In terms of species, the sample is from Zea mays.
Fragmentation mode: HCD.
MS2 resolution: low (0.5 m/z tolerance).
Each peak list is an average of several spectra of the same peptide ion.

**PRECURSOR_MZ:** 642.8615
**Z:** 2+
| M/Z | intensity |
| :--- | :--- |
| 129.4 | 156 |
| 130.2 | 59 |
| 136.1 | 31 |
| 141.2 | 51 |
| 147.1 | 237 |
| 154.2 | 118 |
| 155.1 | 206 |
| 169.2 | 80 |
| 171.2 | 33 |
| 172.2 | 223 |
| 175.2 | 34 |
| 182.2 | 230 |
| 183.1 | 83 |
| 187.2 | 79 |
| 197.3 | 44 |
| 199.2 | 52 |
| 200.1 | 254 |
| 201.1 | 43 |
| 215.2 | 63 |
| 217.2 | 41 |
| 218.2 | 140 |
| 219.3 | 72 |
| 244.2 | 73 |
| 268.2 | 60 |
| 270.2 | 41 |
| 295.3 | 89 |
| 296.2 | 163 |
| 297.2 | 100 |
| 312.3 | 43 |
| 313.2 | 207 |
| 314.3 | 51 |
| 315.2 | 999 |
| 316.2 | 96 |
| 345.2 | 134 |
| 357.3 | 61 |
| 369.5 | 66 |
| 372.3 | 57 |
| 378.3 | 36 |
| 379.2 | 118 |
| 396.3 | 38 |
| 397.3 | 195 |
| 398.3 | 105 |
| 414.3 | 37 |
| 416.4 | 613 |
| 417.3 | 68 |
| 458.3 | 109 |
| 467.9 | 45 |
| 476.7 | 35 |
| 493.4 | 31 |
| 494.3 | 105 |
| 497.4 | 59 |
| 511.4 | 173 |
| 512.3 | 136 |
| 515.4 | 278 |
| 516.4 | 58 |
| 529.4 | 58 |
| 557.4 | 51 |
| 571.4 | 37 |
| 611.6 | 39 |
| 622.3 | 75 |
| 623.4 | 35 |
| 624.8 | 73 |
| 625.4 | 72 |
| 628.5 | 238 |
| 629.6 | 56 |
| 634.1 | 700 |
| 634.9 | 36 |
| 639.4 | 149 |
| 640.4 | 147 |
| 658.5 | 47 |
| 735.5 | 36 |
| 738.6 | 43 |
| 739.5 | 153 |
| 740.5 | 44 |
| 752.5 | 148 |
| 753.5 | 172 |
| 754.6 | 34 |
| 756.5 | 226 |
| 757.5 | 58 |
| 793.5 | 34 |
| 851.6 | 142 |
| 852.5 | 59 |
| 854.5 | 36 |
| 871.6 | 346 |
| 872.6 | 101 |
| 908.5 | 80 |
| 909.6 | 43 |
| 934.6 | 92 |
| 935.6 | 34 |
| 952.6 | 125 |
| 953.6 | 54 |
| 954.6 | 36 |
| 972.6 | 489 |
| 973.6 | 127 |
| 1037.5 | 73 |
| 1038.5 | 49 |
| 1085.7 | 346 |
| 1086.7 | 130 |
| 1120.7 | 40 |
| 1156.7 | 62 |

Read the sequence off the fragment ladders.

Precursor neutral mass is 1283.708 Da (m/z 642.8615, charge state 2+).

y series, read from the C-terminus, starting from water plus a proton (19.018):
y1 147.1: +128.1 = K/Q
y2 218.2: +71.1 = A
y3 315.2: +97.0 = P
y4 416.4: +101.2 = T
y5 515.4: +99.0 = V
y6 628.5: +113.1 = L/I
y7 756.5: +128.0 = K/Q
y8 871.6: +115.1 = D
y9 972.6: +101.0 = T
y10 1085.7: +113.1 = L/I
y11 1156.7: +71.0 = A
What is left from the last y ion to MH+: 128.0 = K/Q

b series read N-terminus first; origin at a proton (1.007):
b2 200.1: +199.1 = a gap that fits A + K/Q (order open)
b3 313.2: +113.1 = L/I
b4 414.3: +101.1 = T
b5 529.4: +115.1 = D

This spectrum was matched to QALTDQIVTPAK, which has a computed mass of 1283.709 Da. Telling L from I or K from Q takes more than these masses.

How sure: near certain
Annotated peaks: 147.1: y1+, 218.2: y2+, 315.2: y3+, 416.4: y4+, 515.4: y5+, 628.5: y6+, 756.5: y7+, 871.6: y8+, 972.6: y9+, 1085.7: y10+, 1156.7: y11+, 200.1: b2+, 313.2: b3+, 414.3: b4+, 529.4: b5+, 497.4: y5-H2O+, 738.6: y7-H2O+, 739.5: y7-NH3+, 854.5: y8-NH3+, 182.2: b2-H2O+, 295.3: b3-H2O+, 296.2: b3-NH3+, 396.3: b4-H2O+, 397.3: b4-NH3+, 511.4: b5-H2O+, 639.4: b6-H2O+, 752.5: b7-H2O+, 753.5: b7-NH3+, 851.6: b8-H2O+, 952.6: b9-H2O+, 1120.7: b11-H2O+, 172.2: a2+, 634.1: precursor-H2O++, 417.3: y4+ M+1, 516.4: y5+ M+1, 629.6: y6+ M+1, 740.5: y7-NH3+ M+1, 754.6: b7-NH3+ M+1, 757.5: y7+ M+1, 872.6: y8+ M+1, 973.6: y9+ M+1, 1086.7: y10+ M+1